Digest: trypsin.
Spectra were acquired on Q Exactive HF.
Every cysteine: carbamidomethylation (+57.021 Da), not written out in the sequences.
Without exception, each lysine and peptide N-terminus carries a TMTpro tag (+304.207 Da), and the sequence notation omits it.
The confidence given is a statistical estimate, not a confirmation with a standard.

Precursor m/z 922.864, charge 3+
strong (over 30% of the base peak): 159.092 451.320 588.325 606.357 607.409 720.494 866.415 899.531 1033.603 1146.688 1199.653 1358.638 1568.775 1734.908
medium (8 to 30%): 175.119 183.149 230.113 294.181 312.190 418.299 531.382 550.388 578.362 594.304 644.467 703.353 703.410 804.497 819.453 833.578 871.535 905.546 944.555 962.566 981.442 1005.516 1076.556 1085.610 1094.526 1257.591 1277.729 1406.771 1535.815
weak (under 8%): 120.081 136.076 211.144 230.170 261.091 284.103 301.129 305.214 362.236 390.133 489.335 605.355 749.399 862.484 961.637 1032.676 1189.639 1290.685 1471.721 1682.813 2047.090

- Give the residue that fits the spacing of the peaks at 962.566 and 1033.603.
  Measured gap 71.037 versus residue mass 71.037: a match to alanine (A).

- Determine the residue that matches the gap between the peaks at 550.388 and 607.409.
  Gap: 57.021 | Match: glycine (G) | Residue mass: 57.021

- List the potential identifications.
  ILLCTGAIMEEQAAQLLGVK 99%

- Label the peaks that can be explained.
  {"int TGA": 230.11, "int ME": 261.09, "cleaved tag": 305.21, "int MEE": 390.13, "b1": 418.30, "y1": 451.32, "b2": 531.38, "y2": 550.39, "y3": 607.41, "b3": 644.47, "y4": 720.49, "b4": 804.50, "y5": 833.58, "b5": 905.55, "b6-H2O": 944.56, "y6": 961.64, "b6": 962.57, "y7": 1032.68, "b7": 1033.60, "b8": 1146.69, "b9": 1277.73, "b10": 1406.77, "b11": 1535.82, "b13": 1734.91, "b16": 2047.09}

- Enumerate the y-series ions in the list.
  y1, y2, y3, y4, y5, y6 and y7.